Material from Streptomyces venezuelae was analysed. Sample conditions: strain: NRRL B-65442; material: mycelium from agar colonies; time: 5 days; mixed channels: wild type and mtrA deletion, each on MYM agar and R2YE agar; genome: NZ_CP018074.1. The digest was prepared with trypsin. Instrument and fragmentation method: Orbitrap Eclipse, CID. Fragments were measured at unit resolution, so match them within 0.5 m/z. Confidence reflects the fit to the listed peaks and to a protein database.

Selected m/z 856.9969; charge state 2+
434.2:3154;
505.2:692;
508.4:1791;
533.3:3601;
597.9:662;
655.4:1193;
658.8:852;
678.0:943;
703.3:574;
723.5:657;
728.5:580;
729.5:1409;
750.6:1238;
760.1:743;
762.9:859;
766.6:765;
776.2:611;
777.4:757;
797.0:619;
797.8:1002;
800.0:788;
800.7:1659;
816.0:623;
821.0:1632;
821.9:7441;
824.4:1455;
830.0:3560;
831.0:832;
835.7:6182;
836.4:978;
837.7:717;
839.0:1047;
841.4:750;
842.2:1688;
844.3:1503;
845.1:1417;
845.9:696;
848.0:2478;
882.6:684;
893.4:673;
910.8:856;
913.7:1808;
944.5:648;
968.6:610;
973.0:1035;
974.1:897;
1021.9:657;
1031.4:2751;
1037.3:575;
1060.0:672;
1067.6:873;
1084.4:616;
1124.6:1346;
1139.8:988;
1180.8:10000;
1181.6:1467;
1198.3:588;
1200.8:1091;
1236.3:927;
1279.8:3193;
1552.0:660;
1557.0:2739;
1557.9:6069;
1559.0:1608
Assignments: 1180.8 is y12, 533.3 is b2, 1279.8 is y13, 434.2 is b1, 848.0 is precursor-H2O^2, 913.7 is y9, 800.7 is b5, 1181.6 is y12+i, 729.5 is b4, 1139.8 is b8
Best hit: [+304.2071]-EVPVAPELLGASAR
Confidence: high, 90%
PTMs: a TMTpro tag on the N-terminus
Calculated monoisotopic mass: 1711.9793 Da
Error: -0.0 ppm
Share of listed intensity explained: 29%
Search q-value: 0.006
Protein: Glutamate synthase large subunit (DEJ46_29730, A0A5P2B371)
Measured neutral mass: 1711.979 Da
Order not shown by the fragments: P3-V4, P6-L8, L9-R14